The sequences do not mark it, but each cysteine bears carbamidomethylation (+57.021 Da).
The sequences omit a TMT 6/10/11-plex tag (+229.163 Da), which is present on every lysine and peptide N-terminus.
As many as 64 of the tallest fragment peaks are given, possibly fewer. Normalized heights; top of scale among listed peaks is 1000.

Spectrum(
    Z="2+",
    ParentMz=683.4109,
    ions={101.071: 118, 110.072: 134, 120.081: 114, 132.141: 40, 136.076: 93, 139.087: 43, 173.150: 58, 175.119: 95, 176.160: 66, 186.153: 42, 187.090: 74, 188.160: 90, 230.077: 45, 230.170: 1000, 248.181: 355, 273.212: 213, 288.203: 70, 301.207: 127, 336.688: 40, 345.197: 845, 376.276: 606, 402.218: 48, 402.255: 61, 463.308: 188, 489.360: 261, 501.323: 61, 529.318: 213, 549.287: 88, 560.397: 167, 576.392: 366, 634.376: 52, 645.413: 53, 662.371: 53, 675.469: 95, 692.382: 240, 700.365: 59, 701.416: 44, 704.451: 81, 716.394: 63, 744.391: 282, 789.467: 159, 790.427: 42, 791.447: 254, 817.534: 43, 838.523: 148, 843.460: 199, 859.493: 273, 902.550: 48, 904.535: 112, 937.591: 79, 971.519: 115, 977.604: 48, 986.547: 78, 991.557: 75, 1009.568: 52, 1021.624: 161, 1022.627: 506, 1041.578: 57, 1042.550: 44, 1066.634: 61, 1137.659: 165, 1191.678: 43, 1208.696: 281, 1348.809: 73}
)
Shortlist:
1. DFGLAGTVK - 95%
Modified residues: only the fixed ones; Molecular formula: C57[13C]8H106N12[15N]2O17; Matched intensity: 35%; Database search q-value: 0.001; Order not fixed by the main ion series: F2-G3, A5-G6, T7-V8
What each peak is: 120.081 imm. F | 230.170 cleaved tag | 345.197 b1 | 376.276 y1 | 549.287 b3 | 576.392 y3 | 634.376 a4 | 662.371 b4 | 704.451 y5 | 790.427 b6 | 817.534 y6 | 1021.624 y8

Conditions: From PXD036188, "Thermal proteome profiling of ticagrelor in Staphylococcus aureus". Origin (species): Staphylococcus aureus. Sample conditions: tmt mix: ticagrelor doses and temperatures (2D thermal proteome profiling). Digestion of the proteins employed trypsin. The measurements were made on Q Exactive.